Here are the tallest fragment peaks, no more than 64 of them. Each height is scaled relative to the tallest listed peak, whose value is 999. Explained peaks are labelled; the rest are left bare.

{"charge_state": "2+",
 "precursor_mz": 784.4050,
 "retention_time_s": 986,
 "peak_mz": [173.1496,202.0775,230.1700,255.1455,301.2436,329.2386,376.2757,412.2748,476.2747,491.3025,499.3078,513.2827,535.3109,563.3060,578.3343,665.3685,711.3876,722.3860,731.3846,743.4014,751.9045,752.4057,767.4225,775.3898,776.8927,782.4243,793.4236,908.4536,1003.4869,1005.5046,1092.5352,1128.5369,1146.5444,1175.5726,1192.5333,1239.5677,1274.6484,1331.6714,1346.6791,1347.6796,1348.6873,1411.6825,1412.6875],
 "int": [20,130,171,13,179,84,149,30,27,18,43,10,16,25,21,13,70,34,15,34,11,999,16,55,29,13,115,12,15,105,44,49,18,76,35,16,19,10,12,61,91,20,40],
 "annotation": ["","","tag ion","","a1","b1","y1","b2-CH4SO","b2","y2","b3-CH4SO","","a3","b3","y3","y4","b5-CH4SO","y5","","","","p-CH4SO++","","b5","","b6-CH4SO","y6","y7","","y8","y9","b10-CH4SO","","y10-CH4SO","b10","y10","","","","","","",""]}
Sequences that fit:
* (+229.16)-VM(+15.99)SPDAGSSDK(+229.16) - 99%
Elemental formula: C59[13C]8H112N14[15N]2O24S | Mass error: -0.7 ppm | Matched intensity: 81% | Bonds covered: 10 of 10 | Neutral mass: 1566.795 Da | Order taken from the database: none

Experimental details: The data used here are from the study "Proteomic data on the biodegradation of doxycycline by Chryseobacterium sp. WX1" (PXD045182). The sample was taken from Chryseobacterium sp. P567. Conditions of this sample: strain: WX1; material: cells; time: 24 h; medium: doxycycline degradation medium. The digest was prepared with trypsin. Which instrument and fragmentation? Orbitrap Exploris 480 and HCD.